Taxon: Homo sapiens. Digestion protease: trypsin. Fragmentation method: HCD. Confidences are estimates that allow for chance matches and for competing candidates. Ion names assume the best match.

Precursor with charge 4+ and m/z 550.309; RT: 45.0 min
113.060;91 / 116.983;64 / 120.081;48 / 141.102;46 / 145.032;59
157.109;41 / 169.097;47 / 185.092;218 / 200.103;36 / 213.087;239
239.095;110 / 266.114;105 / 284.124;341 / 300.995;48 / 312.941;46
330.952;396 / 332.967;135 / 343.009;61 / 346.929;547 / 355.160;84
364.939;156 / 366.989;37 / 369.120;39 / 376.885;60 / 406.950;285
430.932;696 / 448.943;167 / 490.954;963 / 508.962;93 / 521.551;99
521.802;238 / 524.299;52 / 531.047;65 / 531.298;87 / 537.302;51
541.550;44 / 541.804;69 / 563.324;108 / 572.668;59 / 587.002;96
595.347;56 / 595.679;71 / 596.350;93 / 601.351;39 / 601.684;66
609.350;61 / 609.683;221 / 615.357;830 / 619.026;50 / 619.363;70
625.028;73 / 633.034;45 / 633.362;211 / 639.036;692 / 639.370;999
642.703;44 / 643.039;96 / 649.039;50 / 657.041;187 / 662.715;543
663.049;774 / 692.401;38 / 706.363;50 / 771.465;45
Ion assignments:
immonium F 120.081
y1-H2O 157.109
a2 185.092
int. AAG 200.103
b2 213.087
b3-H2O 266.114
b3 284.124
b4 355.160
y19^4 521.551
y19^4 isotope 521.802
y14^3 572.668
y15^3 596.350
y16^3 615.357
y17^3 639.036
y17^3 isotope 639.370
y18^3 662.715
y18^3 isotope 663.049
y6 771.465
Putative peptide: DPAAGAAPFRFVARPVRFPR [90%]
Modifications: none
Molecular formula: C102H156N32O23
Theoretical neutral mass: 2197.2021 Da
Bond coverage: 7 of 19
Organism: Homo sapiens